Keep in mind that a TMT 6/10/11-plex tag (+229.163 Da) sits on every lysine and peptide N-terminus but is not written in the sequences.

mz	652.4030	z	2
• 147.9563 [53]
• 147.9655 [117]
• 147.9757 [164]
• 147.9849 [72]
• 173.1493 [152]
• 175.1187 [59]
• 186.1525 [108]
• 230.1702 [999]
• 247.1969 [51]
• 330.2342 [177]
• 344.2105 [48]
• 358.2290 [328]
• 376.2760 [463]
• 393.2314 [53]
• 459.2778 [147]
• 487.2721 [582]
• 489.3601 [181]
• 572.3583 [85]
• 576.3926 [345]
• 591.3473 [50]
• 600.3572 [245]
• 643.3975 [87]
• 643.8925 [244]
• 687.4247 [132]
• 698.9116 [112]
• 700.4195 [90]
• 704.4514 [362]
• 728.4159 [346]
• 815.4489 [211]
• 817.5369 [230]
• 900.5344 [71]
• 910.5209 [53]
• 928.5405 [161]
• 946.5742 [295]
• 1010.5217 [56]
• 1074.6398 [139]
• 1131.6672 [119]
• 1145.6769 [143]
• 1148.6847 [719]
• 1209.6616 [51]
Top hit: QEIQSLK
ID confidence: 99%
Elemental formula: C52[13C]8H104N12[15N]2O17; Precursor mass error: +0.1 ppm; Intensity explained: 69%; Bond coverage: 6 of 6; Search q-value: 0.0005; Observed mass: 1302.791 Da; Residues the ladder does not order: none
Fragment ions: cleaved tag at 230.1702 | a1 at 330.2342 | b1 at 358.2290 | y1 at 376.2760 | a2 at 459.2778 | b2 at 487.2721 | y2 at 489.3601 | a3 at 572.3583 | y3 at 576.3926 | b3 at 600.3572 | prec-H2O++ at 643.3975 | prec-NH3++ at 643.8925 | y4-NH3 at 687.4247 | a4 at 700.4195 | y4 at 704.4514 | b4 at 728.4159 | b5 at 815.4489 | y5 at 817.5369 | b6-H2O at 910.5209 | y6 at 946.5742

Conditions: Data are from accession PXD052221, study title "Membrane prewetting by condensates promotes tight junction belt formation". The biological material was derived from Canis lupus familiaris. Conditions of this sample: strain: MDCK-II. Digestion enzyme: trypsin. The mass spectrometer used for acquisition was Orbitrap Fusion Lumos.